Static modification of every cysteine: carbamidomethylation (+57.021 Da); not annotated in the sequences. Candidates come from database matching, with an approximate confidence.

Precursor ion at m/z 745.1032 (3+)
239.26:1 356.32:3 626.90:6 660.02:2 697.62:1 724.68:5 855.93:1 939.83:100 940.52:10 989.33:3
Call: (+42.01)-TLVPAGVSAVIITALHPLGYAK (prob. 60%); or something unlisted (prob. 40%)
Neutral mass: 2232.288 Da
Assigned peaks:
ion	m/z
y19(2+)	939.83
y19(3+)	626.90
y20(2+)	989.33
b3	356.32

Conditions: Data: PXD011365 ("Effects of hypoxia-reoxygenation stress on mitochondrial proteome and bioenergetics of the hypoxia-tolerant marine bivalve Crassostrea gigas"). The material is from Magallana gigas. The sample: material: gill mitochondria; extract: phosphoprotein-enriched mitochondrial proteins. The protease here was trypsin. Fragmentation method: CID. Low-resolution MS/MS; allow 0.5 m/z on fragment masses.